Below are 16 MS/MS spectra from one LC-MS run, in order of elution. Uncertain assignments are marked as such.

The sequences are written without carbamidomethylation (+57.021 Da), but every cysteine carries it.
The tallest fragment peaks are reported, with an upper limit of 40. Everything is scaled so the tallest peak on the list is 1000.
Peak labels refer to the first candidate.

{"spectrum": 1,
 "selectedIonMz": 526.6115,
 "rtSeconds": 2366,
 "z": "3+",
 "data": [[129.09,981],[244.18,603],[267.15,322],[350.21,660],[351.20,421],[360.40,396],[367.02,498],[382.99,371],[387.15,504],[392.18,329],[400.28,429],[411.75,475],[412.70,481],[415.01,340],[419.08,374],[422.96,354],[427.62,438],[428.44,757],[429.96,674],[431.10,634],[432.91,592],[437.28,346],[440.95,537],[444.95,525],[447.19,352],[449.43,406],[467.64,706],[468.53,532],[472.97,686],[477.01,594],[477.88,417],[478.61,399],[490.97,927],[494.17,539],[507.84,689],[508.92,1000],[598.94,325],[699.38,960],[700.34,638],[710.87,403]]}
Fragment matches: 387.15 y3+ +PDR, 699.38 y6+ +PSK, 382.99 b3+ +KSS[+79.9663], 494.17 precursor-H3PO4+++
ID: KSS[+79.9663]PATKVPSKPDR
Chance of being right: 35%
Lower-ranked matches: KS[+79.9663]SPATKVPSKPDR [15%]; KSSPAT[+79.9663]KVPSKPDR [5%]; something else [45%]

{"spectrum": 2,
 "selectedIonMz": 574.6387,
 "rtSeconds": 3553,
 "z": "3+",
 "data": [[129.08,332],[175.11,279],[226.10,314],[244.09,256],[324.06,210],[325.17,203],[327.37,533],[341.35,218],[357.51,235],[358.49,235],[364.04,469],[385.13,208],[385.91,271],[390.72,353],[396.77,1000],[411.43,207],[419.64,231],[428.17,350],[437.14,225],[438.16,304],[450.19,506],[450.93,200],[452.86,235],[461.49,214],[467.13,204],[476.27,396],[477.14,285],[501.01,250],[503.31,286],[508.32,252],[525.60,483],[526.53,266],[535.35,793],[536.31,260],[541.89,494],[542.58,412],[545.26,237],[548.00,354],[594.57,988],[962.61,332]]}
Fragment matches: 244.09 y2+ +PK, 341.35 y3+ +P, 535.35 y5+ +PP, 962.61 y9+, 324.06 b2+ +RS[+79.9663], 437.14 b4-H3PO4+, 545.26 b10-H3PO4++, 129.08 a1+ or y1-H2O+, 226.10 b2-H3PO4+ or y2-H2O+, 396.77 y11+++ or b10+++, 438.16 y4+ or y8++, 467.13 y13+++ or b9-H3PO4++, 594.57 y11++ or b10++, 541.89 precursor-H3PO4+++, 536.31 y5+ 13C
ID: RS[+79.9663]PNPQSLARPPPPK
Chance of being right: 98%

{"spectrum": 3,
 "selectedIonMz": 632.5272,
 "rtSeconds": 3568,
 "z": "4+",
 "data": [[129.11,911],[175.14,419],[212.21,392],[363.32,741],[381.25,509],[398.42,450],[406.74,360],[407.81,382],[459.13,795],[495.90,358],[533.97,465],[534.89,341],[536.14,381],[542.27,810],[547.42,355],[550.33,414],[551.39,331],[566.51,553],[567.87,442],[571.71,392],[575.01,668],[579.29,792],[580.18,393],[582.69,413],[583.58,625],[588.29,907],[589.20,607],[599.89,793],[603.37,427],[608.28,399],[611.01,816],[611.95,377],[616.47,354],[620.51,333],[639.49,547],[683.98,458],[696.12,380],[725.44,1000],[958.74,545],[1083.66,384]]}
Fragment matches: 175.14 y1+ +R, 459.13 y4+ +GNL, 588.29 y5+ +E, 1083.66 y10+, 611.01 y11++ +H, 407.81 y11+++, 725.44 y6+ or y13++, 608.28 precursor-H3PO4++++
ID: KTS[+79.9663]VS[+79.9663]TNAENDHASSLHEGNLR
Chance of being right: 20%
Lower-ranked matches: KTS[+79.9663]VST[+79.9663]NAENDHASSLHEGNLR [15%]; KTSVS[+79.9663]T[+79.9663]NAENDHASSLHEGNLR [15%]; KT[+79.9663]SVS[+79.9663]TNAENDHASSLHEGNLR [15%]; something else [35%]

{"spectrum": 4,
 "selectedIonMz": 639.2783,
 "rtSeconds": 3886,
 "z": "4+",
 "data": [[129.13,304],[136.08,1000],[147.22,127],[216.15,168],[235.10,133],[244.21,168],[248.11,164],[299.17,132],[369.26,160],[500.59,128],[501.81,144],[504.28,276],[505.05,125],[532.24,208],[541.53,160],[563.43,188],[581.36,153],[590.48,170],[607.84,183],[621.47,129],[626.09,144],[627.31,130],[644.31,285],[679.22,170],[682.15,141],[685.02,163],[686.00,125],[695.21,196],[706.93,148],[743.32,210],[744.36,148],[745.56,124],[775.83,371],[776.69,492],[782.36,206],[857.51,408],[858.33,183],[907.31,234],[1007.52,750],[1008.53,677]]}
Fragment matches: 369.26 y3+ +HGR, 532.24 y4+ +Y, 695.21 y5+ +Y, 782.36 y6+ +S, 1007.52 y8+ +PQ, 504.28 y8++, 775.83 y12++, 857.51 y13++ +Y, 907.31 y14++ +V, 216.15 b2+ +SK, 299.17 b3-H3PO4+, 644.31 b6-H3PO4+, 743.32 b7-H3PO4+, 136.08 imm(Y)
ID: SKT[+79.9663]ESEVYYENHPQSYYHGR
Chance of being right: 50%
Lower-ranked matches: SKTES[+79.9663]EVYYENHPQSYYHGR [35%]; S[+79.9663]KTESEVYYENHPQSYYHGR [10%]

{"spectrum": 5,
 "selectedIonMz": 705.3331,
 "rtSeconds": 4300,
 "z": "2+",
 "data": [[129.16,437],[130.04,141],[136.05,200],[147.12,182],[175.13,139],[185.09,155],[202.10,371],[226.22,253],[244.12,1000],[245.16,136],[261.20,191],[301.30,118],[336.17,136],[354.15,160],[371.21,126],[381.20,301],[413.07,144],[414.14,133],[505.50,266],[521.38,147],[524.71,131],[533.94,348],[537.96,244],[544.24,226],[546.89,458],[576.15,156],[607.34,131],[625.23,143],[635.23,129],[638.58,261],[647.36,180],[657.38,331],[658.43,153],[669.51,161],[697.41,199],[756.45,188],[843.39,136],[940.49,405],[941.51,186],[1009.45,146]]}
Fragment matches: 147.12 y1+ +K, 244.12 y2+ +P, 381.20 y3+ +H, 544.24 y4+ +Y, 657.38 y5+ +L, 756.45 y6+ +V, 843.39 y7+ +S, 940.49 y8+ +P, 202.10 b2+ +SN, 129.16 y1-H2O+, 226.22 y2-H2O+, 1009.45 y9-H3PO4+, 505.50 y9-H3PO4++, 185.09 b2-NH3+, 136.05 imm(Y), 658.43 y5+ 13C, 941.51 y8+ 13C
ID: SNTS[+79.9663]PSVLYHPK
Chance of being right: 95%
Lower-ranked matches: SNT[+79.9663]SPSVLYHPK [5%]

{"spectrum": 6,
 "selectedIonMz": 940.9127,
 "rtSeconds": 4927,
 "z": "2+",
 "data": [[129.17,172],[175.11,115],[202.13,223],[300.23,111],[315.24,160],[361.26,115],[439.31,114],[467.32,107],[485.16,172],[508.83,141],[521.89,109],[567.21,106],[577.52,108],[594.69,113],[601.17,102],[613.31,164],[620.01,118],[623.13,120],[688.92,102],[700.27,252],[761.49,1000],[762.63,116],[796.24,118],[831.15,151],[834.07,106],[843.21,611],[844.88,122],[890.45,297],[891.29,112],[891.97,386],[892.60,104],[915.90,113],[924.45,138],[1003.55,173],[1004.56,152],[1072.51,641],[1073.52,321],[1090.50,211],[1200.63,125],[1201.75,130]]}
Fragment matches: 175.11 y1+ +R, 361.26 y3+ +SV, 761.49 y7+, 890.45 y8+ +E, 1003.55 y9+ +L, 202.13 b2+ +SN, 315.24 b3+ +I, 1072.51 y10-H3PO4+, 1200.63 y11-H3PO4+, 485.16 b5-H3PO4+, 613.31 b6-H3PO4+, 891.97 precursor-H3PO4++, 762.63 y7+ 13C, 891.29 y8+ 13C, 1073.52 y10-H3PO4+ 13C
ID: SNIS[+79.9663]TKS[+79.9663]LEPSSESVR
Chance of being right: 80%
Lower-ranked matches: SNIST[+79.9663]KS[+79.9663]LEPSSESVR [15%]

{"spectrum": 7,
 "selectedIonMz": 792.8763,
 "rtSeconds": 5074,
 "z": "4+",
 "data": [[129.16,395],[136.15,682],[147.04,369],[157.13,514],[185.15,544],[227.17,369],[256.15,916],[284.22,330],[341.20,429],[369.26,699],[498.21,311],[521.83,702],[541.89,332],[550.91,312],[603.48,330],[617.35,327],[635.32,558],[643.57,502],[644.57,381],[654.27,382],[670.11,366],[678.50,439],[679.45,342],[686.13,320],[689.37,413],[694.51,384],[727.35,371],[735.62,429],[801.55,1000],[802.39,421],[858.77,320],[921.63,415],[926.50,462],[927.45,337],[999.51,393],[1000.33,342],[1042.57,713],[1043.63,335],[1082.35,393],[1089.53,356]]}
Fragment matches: 147.04 y1+ +K, 284.22 y2+ +H, 498.21 y4+ +TL, 635.32 y5+ +H, 926.50 y7+ +YQ, 1089.53 y8+ +Y, 801.55 y13++, 185.15 b2+ +SP, 256.15 b3+ +A, 369.26 b4+ +L, 129.16 y1-H2O+, 735.62 b14-H3PO4++, 157.13 a2+, 136.15 imm(Y), 927.45 y7+ 13C
ID: SPALIS[+79.9663]HSKTQGS[+79.9663]LPEASQYYQHTLHK
Chance of being right: 15%
Lower-ranked matches: SPALISHSKTQGS[+79.9663]LPEAS[+79.9663]QYYQHTLHK [15%]; SPALIS[+79.9663]HSKTQGSLPEAS[+79.9663]QYYQHTLHK [10%]; SPALIS[+79.9663]HS[+79.9663]KTQGSLPEASQYYQHTLHK [10%]; something else [50%]

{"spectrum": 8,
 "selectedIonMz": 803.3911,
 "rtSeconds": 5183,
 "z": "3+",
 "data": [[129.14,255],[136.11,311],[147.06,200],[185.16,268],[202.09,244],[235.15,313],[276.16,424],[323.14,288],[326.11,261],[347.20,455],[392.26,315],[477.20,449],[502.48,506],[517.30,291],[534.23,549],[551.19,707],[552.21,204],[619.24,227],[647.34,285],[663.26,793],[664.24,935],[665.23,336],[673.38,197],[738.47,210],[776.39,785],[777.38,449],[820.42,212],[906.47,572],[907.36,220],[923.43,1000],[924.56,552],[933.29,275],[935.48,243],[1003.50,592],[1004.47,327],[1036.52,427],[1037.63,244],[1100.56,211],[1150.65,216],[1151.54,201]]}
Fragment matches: 326.11 y6++, 738.47 y7+ +S, 906.47 y9+ +PA, 1003.50 y10+ +P, 502.48 y10++, 1100.56 y11+ +P, 551.19 y11++, 276.16 b2+ +FQ, 347.20 b3+ +A, 923.43 b18++, 820.42 y17-H3PO4++, 933.29 y18++ or y19-H3PO4++, 907.36 y9+ 13C, 1004.47 y10+ 13C
ID: FQAVPKPTSNAS[+79.9663]PPPASSGFNAR
Chance of being right: 40%
Lower-ranked matches: FQAVPKPT[+79.9663]SNASPPPASSGFNAR [25%]; FQAVPKPTS[+79.9663]NASPPPASSGFNAR [25%]

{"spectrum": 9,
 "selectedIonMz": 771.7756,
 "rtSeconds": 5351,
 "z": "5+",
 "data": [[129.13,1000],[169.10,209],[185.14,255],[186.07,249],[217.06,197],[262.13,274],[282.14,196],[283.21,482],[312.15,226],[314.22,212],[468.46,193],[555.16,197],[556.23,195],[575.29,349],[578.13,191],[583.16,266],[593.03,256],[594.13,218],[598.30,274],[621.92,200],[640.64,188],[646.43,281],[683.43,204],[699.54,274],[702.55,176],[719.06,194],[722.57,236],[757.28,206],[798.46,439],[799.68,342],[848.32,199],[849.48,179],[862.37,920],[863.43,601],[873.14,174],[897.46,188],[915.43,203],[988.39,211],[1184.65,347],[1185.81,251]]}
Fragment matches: 262.13 y2+ +DK, 575.29 y5+ +PTD, 646.43 y6+ +A, 988.39 y9+ +DVQ, 1184.65 y11+ +PV, 593.03 y11++, 217.06 b2+ +SE, 719.06 b19+++, 129.13 y1-H2O+, 757.28 y7-NH3+, 915.43 b8-H3PO4+, 848.32 b15++ or b23+++, 1185.81 y11+ 13C
ID: SEEERKSS[+79.9663]PISNEAAKPSFSFPGKPVDVQAPTDDK
Chance of being right: 55%
Lower-ranked matches: SEEERKS[+79.9663]SPISNEAAKPSFSFPGKPVDVQAPTDDK [15%]; SEEERKSSPIS[+79.9663]NEAAKPSFSFPGKPVDVQAPTDDK [10%]; something else [20%]

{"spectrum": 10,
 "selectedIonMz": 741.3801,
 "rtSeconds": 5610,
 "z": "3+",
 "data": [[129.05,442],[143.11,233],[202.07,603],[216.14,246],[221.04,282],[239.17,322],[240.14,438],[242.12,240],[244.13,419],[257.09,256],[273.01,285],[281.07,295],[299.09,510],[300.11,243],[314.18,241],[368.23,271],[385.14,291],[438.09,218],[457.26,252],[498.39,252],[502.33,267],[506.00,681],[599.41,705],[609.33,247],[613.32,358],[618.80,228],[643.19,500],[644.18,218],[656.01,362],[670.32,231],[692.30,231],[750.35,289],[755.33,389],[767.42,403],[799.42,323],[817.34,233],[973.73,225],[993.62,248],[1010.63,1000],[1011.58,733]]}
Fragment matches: 244.13 y2+ +PK, 613.32 y5+ +IQK, 799.42 y7+ +SV, 457.26 y8++ +N, 1010.63 y9+ +P, 202.07 b2+ +SN, 273.01 b3+ +A, 129.05 y1-H2O+, 993.62 y9-NH3+, 1011.58 y9+ 13C
ID: SNASS[+79.9663]PTSSLTVPNSVIQKPK
Chance of being right: 50%
Lower-ranked matches: SNAS[+79.9663]SPTSSLTVPNSVIQKPK [10%]; SNASSPT[+79.9663]SSLTVPNSVIQKPK [10%]; SNASSPTSS[+79.9663]LTVPNSVIQKPK [5%]; something else [25%]

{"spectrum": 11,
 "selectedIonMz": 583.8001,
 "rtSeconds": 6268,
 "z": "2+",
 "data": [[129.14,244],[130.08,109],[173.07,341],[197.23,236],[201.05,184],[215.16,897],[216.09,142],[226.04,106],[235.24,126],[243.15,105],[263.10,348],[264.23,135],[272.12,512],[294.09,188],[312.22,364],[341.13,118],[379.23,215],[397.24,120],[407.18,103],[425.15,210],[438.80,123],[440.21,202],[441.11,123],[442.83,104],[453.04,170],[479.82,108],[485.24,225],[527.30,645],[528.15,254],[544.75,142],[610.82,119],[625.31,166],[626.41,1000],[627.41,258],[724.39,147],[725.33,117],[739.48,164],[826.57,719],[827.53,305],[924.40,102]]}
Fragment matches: 272.12 y2+ +PR, 625.31 y5+ +SVS[+79.9663], 724.39 y6+ +V, 924.40 y8+ +SI, 243.15 b2+ +EI, 341.13 y3-H3PO4+, 440.21 y4-H3PO4+, 527.30 y5-H3PO4+, 626.41 y6-H3PO4+, 739.48 y7-H3PO4+, 826.57 y8-H3PO4+, 312.22 b3-H2O+, 425.15 b4-H2O+, 215.16 a2+, 528.15 y5-H3PO4+ 13C, 627.41 y6-H3PO4+ 13C, 827.53 y8-H3PO4+ 13C
ID: EISIVSVS[+79.9663]PR
Chance of being right: 99%

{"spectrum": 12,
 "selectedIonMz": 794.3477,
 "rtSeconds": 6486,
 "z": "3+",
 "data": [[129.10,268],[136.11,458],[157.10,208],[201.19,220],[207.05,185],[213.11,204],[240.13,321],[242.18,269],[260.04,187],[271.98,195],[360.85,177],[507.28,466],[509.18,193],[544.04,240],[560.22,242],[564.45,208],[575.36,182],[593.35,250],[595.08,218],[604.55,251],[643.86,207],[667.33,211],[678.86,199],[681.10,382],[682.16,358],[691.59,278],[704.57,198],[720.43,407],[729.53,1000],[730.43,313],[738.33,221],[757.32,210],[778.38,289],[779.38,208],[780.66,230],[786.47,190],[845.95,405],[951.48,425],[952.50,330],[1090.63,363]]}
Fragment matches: 271.98 y2+ +PR, 593.35 y5+ +FSS, 951.48 y9+, 560.22 y10++ +S[+79.9663], 778.38 y14++, 1090.63 y19++, 157.10 y1-H2O+, 845.95 b16-H3PO4++, 681.10 y12++ or y13-H3PO4++, 729.53 y14-H3PO4++ or y13++, 136.11 imm(Y), 952.50 y9+ 13C
ID: NSGLQYYPPDQS[+79.9663]PSSSFSSPR
Chance of being right: 75%
Lower-ranked matches: NSGLQYYPPDQSPSSSFSS[+79.9663]PR [5%]; something else [20%]

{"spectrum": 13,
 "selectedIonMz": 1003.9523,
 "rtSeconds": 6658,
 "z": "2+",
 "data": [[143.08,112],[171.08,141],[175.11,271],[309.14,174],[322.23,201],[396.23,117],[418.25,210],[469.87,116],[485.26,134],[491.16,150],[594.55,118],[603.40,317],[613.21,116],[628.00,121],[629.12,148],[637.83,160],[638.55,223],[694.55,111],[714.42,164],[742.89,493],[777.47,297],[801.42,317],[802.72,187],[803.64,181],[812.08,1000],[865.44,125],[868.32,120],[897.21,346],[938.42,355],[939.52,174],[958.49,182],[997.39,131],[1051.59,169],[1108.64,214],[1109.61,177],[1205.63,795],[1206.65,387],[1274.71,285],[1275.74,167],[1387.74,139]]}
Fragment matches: 175.11 y1+ +R, 322.23 y2+ +F, 485.26 y3+ +Y, 714.42 y5+ +TQ, 801.42 y6+ +S, 938.42 y7+ +H, 1051.59 y8+ +L, 1108.64 y9+ +G, 1205.63 y10+ +P, 603.40 y10++, 171.08 b2+ +VA, 1274.71 y11-H3PO4+, 637.83 y11-H3PO4++, 1387.74 y12-H3PO4+, 694.55 y12-H3PO4++, 742.89 y13-H3PO4++, 143.08 a2+, 939.52 y7+ 13C, 1109.61 y9+ 13C, 1206.65 y10+ 13C, 1275.74 y11-H3PO4+ 13C
ID: VASS[+79.9663]PIS[+79.9663]PGLHSTQYFR
Chance of being right: 60%
Lower-ranked matches: VAS[+79.9663]SPIS[+79.9663]PGLHSTQYFR [35%]

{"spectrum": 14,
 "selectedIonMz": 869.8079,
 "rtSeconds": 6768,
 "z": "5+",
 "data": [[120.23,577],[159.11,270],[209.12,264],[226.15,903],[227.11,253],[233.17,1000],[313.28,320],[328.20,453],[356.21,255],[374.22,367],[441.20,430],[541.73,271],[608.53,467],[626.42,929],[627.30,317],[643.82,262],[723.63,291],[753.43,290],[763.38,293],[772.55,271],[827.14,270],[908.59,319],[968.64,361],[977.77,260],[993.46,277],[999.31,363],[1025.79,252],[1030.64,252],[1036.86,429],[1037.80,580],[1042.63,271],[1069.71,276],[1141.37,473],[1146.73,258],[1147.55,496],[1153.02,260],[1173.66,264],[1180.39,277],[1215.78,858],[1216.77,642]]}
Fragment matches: 626.42 y5+, 763.38 y6+ +H, 1215.78 y10+, 1153.02 y19++, 374.22 b3+ +EPF, 1042.63 b10+, 1173.66 b11+ +M, 1147.55 b20++, 356.21 b3-H2O+, 209.12 b2-H2O+ or y3++, 608.53 y10++ or y5-H2O+, 120.23 imm(F), 159.11 imm(W), 627.30 y5+ 13C, 1216.77 y10+ 13C
ID: EPFIPQSSGVMSSS[+79.9663]FWHGDHPESRVST[+79.9663]PVQQHPLLQR
Chance of being right: 10%
Lower-ranked matches: EPFIPQSSGVMSS[+79.9663]SFWHGDHPESRVST[+79.9663]PVQQHPLLQR [10%]; EPFIPQSSGVMS[+79.9663]SSFWHGDHPESRVST[+79.9663]PVQQHPLLQR [5%]; EPFIPQSSGVMSS[+79.9663]S[+79.9663]FWHGDHPESRVSTPVQQHPLLQR [5%]; something else [70%]

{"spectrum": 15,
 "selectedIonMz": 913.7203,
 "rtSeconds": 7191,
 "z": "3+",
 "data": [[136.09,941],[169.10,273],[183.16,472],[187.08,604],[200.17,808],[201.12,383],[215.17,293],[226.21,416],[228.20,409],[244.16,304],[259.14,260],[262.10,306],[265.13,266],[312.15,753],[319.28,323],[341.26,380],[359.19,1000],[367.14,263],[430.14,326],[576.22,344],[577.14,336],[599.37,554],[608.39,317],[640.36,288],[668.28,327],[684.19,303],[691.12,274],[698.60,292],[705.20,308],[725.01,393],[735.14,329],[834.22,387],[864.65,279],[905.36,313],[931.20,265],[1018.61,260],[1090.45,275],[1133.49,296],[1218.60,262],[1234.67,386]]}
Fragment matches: 262.10 y2+ +DK, 319.28 y3+ +G, 576.22 y5+ +EQ, 705.20 y6+ +E, 834.22 y7+ +E, 905.36 y8+ +A, 228.20 b2+ +NL, 341.26 b3+ +L, 1218.60 y11-H3PO4+, 691.12 y12-H3PO4++, 640.36 b6-NH3+, 200.17 a2+, 136.09 imm(Y)
ID: NLLTNTPVDYEYES[+79.9663]DAEEEQGDK
Chance of being right: 55%
Lower-ranked matches: NLLTNTPVDYEY[+79.9663]ESDAEEEQGDK [15%]; NLLTNT[+79.9663]PVDYEYESDAEEEQGDK [10%]; NLLTNTPVDY[+79.9663]EYESDAEEEQGDK [10%]

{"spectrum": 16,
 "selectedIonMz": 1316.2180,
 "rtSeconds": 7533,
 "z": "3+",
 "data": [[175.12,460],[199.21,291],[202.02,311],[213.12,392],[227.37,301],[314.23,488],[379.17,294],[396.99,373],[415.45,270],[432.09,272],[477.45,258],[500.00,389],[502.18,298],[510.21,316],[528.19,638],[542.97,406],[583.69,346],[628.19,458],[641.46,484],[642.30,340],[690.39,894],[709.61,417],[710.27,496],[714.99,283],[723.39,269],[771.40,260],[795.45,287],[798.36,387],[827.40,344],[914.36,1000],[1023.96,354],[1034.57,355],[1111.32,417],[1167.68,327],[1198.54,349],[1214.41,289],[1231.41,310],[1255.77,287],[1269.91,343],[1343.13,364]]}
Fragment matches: 175.12 y1+ +R, 690.39 y6+, 827.40 y7+ +H, 914.36 y8+ +S, 542.97 y10++ +AV, 1198.54 y11+ +N, 795.45 y15++, 641.46 b6+, 199.21 a2+, 1255.77 y12+ or b22-H2O++
ID: LLPDTTLNYGS[+79.9663]DEES[+79.9663]DNGEFNGYGNAVSHNVNTSR
Chance of being right: 40%
Lower-ranked matches: LLPDTTLNY[+79.9663]GSDEES[+79.9663]DNGEFNGYGNAVSHNVNTSR [15%]; LLPDTTLNY[+79.9663]GS[+79.9663]DEESDNGEFNGYGNAVSHNVNTSR [10%]; LLPDTT[+79.9663]LNYGSDEES[+79.9663]DNGEFNGYGNAVSHNVNTSR [5%]; something else [30%]

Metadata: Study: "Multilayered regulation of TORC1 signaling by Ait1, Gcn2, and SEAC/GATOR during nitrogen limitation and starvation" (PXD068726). Sample organism: Saccharomyces cerevisiae. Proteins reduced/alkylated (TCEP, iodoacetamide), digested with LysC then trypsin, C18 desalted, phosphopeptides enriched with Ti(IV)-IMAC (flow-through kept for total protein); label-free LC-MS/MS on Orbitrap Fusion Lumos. Digestion protease: trypsin. The data come from Orbitrap Fusion Lumos. Fragment tolerance: 0.5 m/z.